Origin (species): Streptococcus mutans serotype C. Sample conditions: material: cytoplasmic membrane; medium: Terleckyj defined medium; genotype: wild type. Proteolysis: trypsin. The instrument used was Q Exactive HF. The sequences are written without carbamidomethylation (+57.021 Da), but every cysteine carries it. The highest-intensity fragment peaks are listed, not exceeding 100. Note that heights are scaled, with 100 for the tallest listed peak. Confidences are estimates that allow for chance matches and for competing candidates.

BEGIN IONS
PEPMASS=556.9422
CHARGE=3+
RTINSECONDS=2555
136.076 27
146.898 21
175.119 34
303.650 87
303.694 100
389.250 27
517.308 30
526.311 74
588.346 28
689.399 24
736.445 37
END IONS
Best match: EELHDINETATIAGR
Match probability: 0.90
Theoretical neutral mass: 1667.8115 Da
Intensity explained: 24%
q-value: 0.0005
Organism: Streptococcus mutans
Neutral mass: 1667.805 Da
Stretches of unproven order: E1-E8, T11-G14
Annotation:
- y1, 175.12
- y5, 517.31
- y6, 588.35
- y7, 689.40